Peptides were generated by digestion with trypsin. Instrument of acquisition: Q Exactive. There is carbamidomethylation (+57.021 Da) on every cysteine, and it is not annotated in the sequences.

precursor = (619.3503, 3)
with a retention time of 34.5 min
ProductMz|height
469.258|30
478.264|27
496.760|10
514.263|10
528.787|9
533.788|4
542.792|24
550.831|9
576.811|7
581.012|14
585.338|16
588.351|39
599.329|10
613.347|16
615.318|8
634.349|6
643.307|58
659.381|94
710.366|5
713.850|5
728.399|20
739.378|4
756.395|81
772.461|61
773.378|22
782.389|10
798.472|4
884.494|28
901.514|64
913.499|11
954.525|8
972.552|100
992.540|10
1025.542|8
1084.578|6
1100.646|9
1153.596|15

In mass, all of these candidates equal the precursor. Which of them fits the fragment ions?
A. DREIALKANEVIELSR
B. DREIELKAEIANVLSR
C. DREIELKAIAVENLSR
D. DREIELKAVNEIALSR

DREIELKAEIANVLSR, candidate B. The matched b and y ions number 1 for A, 15 for B, 9 for C and 9 for D.

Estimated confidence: 99%
Fragment annotation:
m/z 972.552: y(9)
m/z 659.381: y(6)
m/z 756.395: b(6)
m/z 901.514: y(8)
m/z 772.461: y(7)
m/z 643.307: b(5)
m/z 588.351: y(5)
m/z 469.258: b(8)-H2O^2
m/z 884.494: b(7)
m/z 478.264: b(8)^2
m/z 542.792: b(9)^2
m/z 728.399: a(6)
m/z 613.347: precursor-H2O^3
m/z 514.263: b(4)
m/z 599.329: b(10)^2
m/z 550.831: y(10)^2
m/z 1100.646: y(10)
m/z 954.525: y(9)-H2O
m/z 1084.578: b(9)
m/z 533.788: b(9)-H2O^2